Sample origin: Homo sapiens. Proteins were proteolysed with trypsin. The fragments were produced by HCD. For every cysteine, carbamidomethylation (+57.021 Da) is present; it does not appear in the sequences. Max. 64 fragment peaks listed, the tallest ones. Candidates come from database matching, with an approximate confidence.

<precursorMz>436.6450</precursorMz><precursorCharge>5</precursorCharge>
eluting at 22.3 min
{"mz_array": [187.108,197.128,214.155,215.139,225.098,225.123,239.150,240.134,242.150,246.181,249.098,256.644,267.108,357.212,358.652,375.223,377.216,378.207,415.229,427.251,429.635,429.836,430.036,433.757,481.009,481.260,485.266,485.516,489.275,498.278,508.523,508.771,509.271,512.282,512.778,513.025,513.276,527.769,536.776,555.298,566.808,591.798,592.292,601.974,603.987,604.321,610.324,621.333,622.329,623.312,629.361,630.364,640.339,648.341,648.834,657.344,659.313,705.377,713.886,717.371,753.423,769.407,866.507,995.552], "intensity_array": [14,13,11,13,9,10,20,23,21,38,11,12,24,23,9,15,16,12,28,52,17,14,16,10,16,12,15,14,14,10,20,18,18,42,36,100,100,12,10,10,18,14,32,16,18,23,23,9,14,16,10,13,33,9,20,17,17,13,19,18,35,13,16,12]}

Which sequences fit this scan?
IQKFTKDVSHEIIQHEVK, probability 0.99

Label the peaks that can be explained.
- a2, 214.155
- b2-NH3, 225.123
- b2, 242.150
- y2, 246.181
- y4 2+, 256.644
- y3-H2O, 357.212
- y3, 375.223
- y6 2+, 377.216
- y9 3+, 378.207
- y7 2+, 433.757
- y8-H2O 2+, 489.275
- y8 2+, 498.278
- y4, 512.282
- y9 2+, 566.808
- y15 3+, 603.987
- y15 3+ M+1, 604.321
- y10 2+, 610.324
- y5-H2O, 622.329
- y5-NH3, 623.312
- y5, 640.339
- b11-H2O 2+, 648.341
- b11-NH3 2+, 648.834
- b11 2+, 657.344
- b12-NH3 2+, 705.377
- b12 2+, 713.886
- y12 2+, 717.371
- y6, 753.423
- y7, 866.507
- y8, 995.552

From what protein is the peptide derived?
E3 ubiquitin-protein ligase RBBP6 (RBBP6, Q7Z6E9), residues 1373 to 1390.

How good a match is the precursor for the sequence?
The m/z calculates to 436.6432, so the error is +4.1 ppm.